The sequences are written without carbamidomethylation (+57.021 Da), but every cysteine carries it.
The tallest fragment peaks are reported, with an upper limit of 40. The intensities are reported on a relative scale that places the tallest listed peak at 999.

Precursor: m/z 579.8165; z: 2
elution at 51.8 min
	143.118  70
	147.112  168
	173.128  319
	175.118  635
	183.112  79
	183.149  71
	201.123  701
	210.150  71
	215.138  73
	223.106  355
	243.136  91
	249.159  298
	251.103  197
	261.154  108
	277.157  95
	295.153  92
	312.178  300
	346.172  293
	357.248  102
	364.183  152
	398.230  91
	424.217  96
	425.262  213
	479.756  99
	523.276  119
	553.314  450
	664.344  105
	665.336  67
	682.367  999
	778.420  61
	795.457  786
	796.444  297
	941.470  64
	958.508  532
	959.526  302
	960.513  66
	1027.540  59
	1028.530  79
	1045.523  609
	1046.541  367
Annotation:
y5+: 682.367
y6+: 795.457
b2+: 201.123
y1+: 175.118
y8+: 1045.523
y7+: 958.508
y4+: 553.314
SY-CO internal: 223.106
a2+: 173.128
y2+: 312.178
YL-CO internal: 249.159
b3-H2O+: 346.172
y3+: 425.262
SY internal: 251.103
b3+: 364.183
y8++: 523.276
y5-H2O+: 664.344
y7++: 479.756
YL internal: 277.157
y2-NH3+: 295.153
y6++: 398.230
LE internal: 243.136
y8-NH3+: 1028.530
b2-H2O+: 183.112
LE-CO internal: 215.138
y5-NH3+: 665.336
y7-NH3+: 941.470
y6-NH3+: 778.420
y8-H2O+: 1027.540
Candidate: ISYLEQIHR
Estimated probability: 0.99
Close rivals: -
Modified residues: none
Calculated monoisotopic mass: 1157.6193 Da
Cleavages seen: 8 of 8
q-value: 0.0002
From protein: Carboxypeptidase E (CPE, P16870)
Organism: Homo sapiens
Observed mass: 1157.618 Da
Cleavage: one end was not made by the enzyme
Residues whose order the peaks leave open: none

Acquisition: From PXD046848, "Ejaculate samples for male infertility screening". Sample organism: Homo sapiens. Sample details: material: seminal plasma; clinical group: healthy normozoospermic fertile. Proteins were proteolysed with trypsin. For these measurements the instrument was Q Exactive HF.